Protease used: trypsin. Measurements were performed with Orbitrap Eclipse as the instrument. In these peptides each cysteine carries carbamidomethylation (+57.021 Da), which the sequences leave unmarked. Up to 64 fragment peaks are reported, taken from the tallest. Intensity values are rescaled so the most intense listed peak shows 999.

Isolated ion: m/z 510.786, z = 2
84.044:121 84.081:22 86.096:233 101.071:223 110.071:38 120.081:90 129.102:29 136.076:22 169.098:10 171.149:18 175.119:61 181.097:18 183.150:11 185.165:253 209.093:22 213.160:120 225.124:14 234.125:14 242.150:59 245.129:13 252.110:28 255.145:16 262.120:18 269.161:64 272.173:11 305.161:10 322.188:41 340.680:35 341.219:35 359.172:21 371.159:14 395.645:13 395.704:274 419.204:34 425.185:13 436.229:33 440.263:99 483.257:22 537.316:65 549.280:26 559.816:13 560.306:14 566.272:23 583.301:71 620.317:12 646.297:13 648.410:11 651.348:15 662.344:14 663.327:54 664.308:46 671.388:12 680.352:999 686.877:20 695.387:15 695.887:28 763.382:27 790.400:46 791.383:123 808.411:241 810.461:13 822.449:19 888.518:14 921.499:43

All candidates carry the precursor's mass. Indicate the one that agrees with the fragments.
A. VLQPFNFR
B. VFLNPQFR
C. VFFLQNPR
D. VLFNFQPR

A: VLQPFNFR. Matches among the b and y ions: 10 for A, 3 for B, 3 for C and 5 for D.

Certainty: high
Fragment ions:
mz,ion
84.04,Q-NH3 immonium
86.10,L/I immonium
101.07,Q immonium
120.08,F immonium
175.12,y1
185.17,a2
213.16,b2
234.13,int. FN-CO
242.15,int. LQ
245.13,int. PF
262.12,int. FN
305.16,y2-NH3
322.19,y2
340.68,y5²⁺
341.22,b3
359.17,int. PFN
419.20,y3-NH3
436.23,y3
566.27,y4-NH3
583.30,y4
663.33,y5-NH3
680.35,y5
791.38,y6-NH3
808.41,y6
921.50,y7